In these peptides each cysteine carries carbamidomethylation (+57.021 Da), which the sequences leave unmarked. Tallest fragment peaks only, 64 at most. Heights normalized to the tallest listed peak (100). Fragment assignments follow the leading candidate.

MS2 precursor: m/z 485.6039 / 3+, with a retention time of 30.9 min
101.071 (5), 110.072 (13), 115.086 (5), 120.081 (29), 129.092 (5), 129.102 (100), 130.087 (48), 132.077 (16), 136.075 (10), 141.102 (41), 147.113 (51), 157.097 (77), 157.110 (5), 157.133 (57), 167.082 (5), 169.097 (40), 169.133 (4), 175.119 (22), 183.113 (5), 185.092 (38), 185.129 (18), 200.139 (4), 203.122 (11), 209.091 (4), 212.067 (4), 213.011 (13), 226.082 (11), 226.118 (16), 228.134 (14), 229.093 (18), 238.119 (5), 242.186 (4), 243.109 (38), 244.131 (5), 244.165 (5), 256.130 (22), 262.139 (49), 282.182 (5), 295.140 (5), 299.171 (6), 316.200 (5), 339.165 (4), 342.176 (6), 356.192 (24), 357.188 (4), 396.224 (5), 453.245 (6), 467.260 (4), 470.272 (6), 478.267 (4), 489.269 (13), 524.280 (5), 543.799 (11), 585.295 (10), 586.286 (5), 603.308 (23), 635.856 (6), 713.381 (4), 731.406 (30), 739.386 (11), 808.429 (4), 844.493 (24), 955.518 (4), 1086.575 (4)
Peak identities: 147.113 y1 +K | 262.139 y2 +D | 489.269 y4 +NI | 603.308 y5 +N | 731.406 y6 +K | 844.493 y7 +L | 1086.575 y9 +NQ | 543.799 y9^2+ | 635.856 y11^2+ +AI | 185.092 b2 +SP | 256.130 b3 +A | 129.102 y1-18 | 130.087 y1-17 | 244.131 y2-18 | 585.295 y5-18 | 586.286 y5-17 | 955.518 y8-17 | 478.267 y8-17^2+ | 167.082 b2-18 | 238.119 b3-18 | 157.097 a2 | 228.134 a3 | 141.102 internal PA-28 | 157.133 internal AI-28 | 169.097 internal PA | 185.129 internal AI | 229.093 internal NN | 242.186 internal LK | 243.109 internal NQ | 282.182 internal PAI | 299.171 internal AIN | 342.176 internal NNI | 356.192 internal INQ | 357.188 internal KNN | 396.224 internal PAIN | 470.272 internal LKNN | 524.280 internal PAINQ | 101.071 imm. Q
Sequence: SPAINQLKNNIDK
P(correct): 0.99
Other candidates: n/a
Share of listed intensity explained: 79%; Bonds covered: 9 of 12; Order not fixed by the main ion series: S1-P2, N5-Q6, N10-I11

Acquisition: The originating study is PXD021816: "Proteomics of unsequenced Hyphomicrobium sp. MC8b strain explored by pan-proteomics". Organism of origin: Hyphomicrobium sp. MC8b. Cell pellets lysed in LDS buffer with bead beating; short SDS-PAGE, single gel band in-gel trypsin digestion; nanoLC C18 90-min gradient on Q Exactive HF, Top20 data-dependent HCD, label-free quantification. Sample details: strain: MC8b; material: cells; medium: mineral minimal medium; time: exponential phase; genome: PRJEB40967. Proteolysis was carried out with trypsin. Measured on Q Exactive HF.